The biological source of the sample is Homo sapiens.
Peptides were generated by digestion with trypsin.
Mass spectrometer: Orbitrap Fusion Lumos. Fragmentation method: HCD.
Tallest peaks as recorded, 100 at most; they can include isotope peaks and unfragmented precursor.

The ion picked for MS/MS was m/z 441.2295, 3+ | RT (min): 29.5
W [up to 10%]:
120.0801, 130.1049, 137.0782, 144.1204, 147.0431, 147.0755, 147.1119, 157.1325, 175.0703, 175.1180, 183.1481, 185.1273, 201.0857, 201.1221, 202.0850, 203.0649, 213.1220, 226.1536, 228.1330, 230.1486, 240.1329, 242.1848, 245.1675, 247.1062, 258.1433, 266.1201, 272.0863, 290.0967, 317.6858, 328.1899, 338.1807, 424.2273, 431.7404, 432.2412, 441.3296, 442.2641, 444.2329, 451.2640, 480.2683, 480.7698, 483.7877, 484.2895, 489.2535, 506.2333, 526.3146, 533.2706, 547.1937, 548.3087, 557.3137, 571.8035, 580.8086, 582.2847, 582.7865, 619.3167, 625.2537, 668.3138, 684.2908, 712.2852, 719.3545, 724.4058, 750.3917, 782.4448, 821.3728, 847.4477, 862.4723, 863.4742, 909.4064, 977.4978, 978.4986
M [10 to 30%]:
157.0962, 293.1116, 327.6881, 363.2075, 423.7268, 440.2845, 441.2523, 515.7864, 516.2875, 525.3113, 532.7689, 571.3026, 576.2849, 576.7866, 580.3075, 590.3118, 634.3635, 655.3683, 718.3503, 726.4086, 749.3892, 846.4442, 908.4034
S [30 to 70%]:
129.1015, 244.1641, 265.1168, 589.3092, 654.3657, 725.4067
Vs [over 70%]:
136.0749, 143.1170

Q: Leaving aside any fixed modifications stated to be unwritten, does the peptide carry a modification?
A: Yes (carbamidomethylation on the N-terminus).

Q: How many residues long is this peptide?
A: It has 12 residues.

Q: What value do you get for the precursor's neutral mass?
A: (m/z − 1.00728) × 3 = 1320.667 Da.

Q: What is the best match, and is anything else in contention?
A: (+57.02)-ISSDLDGHPVPK
Probability: 85%

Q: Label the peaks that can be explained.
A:
- y1-H2O, 129.1015
- y1-H2O M+1, 130.1049
- a1, 143.1170
- a1 M+1, 144.1204
- y1, 147.1119
- y2-H2O, 226.1536
- a2, 230.1486
- b2-H2O, 240.1329
- y2, 244.1641
- y2 M+1, 245.1675
- b2, 258.1433
- SSD-H2O internal, 272.0863
- SSD internal, 290.0967
- y6^2+, 317.6858
- y8^2+, 431.7404
- y8^2+ M+1, 432.2412
- y9^2+, 489.2535
- y10^2+, 532.7689
- y10^2+ M+1, 533.2706
- y11^2+, 576.2849
- y11^2+ M+1, 576.7866
- y6, 634.3635
- y7, 749.3892
- y7 M+1, 750.3917
- y8, 862.4723
- y8 M+1, 863.4742
- y9, 977.4978
- y9 M+1, 978.4986

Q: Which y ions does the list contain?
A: y1, y2, y6, y7, y8, y9, y10 and y11.